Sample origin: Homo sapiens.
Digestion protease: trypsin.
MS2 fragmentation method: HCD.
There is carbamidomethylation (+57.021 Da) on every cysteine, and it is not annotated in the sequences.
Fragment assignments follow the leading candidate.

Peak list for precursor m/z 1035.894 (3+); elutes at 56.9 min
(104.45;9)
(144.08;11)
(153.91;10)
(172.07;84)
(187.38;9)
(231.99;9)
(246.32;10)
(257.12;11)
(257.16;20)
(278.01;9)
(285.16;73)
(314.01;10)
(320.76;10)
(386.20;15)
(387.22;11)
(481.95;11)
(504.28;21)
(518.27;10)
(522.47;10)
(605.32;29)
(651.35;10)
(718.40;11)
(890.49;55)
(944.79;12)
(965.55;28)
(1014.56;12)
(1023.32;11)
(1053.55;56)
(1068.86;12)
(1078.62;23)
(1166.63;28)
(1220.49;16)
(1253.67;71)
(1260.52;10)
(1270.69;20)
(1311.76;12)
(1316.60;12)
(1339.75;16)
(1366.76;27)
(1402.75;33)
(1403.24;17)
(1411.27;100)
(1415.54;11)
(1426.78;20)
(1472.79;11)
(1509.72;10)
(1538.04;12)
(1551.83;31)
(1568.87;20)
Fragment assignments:
ion	m/z
y27 2+	1411.27
b2	172.07
b3	285.16
y11	1253.67
y9	1053.55
y8	890.49
y27-NH3 2+	1402.75
y15	1551.83
y5	605.32
b9	965.55
y10	1166.63
y12	1366.76
b10	1078.62
y4	504.28
b14	1426.78
a3	257.16
b13	1339.75
y3-NH3	386.20
y6	718.40
internal QQ	257.12
internal TALT	387.22
a2	144.08
y9-H2O 2+	518.27
Proposed peptide: NGIPSNRIILGGFSQGGALSLYTALTTQQK (0.99)
Molecular formula: C137H225N39O43
Share of listed intensity explained: 72%
Protein: Acyl-protein thioesterase 1 (LYPLA1, O75608)
Organism: Homo sapiens
Measured neutral mass: 3104.660 Da